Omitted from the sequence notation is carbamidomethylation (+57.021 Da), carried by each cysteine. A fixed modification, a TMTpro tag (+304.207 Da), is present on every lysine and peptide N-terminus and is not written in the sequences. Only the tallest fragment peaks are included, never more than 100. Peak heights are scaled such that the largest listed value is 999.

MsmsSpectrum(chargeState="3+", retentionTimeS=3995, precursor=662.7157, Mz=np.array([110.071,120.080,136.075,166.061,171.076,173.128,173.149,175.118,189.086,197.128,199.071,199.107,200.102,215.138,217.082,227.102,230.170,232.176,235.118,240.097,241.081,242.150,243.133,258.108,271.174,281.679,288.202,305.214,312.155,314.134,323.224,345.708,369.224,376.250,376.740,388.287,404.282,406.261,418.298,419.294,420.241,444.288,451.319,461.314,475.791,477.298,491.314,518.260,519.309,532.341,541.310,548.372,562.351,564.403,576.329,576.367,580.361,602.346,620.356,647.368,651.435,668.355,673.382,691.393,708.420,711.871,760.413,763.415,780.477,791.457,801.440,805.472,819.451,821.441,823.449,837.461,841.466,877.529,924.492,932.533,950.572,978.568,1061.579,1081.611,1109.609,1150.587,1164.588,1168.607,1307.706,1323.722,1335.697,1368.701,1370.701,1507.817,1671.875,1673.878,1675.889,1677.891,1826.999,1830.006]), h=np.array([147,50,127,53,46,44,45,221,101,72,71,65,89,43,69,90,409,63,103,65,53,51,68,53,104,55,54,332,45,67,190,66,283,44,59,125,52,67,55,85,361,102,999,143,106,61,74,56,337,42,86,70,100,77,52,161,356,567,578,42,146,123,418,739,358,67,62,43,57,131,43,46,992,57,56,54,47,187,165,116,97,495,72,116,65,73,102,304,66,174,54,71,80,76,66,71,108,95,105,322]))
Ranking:
  RPPPPEMPESLK | confident
Elemental formula: C77[13C]14H150N18[15N]4O24S
Calculated monoisotopic mass: 1985.1265 Da
Mass error: -0.6 ppm
Intensity explained: 22%
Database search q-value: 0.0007
From protein: Solute carrier family 25 member 3 (Slc25a3, Q8VEM8)
Residues: 339-350
Organism: Mus musculus
Measured neutral mass: 1985.125 Da
Cleavage: one end was not made by the enzyme
Order not fixed by the main ion series: P5-E6
Assignments: 271.174 b2-NH3²⁺ | 305.214 whole tag | 376.740 b4²⁺ | 451.319 y1 | 461.314 b1 | 564.403 y2 | 651.435 y3 | 668.355 b9²⁺ | 711.871 b10²⁺ | 763.415 y11²⁺ | 780.477 y4 | 877.529 y5 | 950.572 a6 | 978.568 b6 | 1081.611 a7 | 1109.609 b7 | 1307.706 a9 | 1335.697 b9 | 1507.817 y11-H2O

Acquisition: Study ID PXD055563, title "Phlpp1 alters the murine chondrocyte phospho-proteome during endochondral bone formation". The sample derives from Mus musculus. Recorded for this sample: material: chondrocytes; extract: total protein (unenriched); fraction: 03. Protease for the digest: trypsin. The experiment used Orbitrap Fusion Lumos as its mass spectrometer.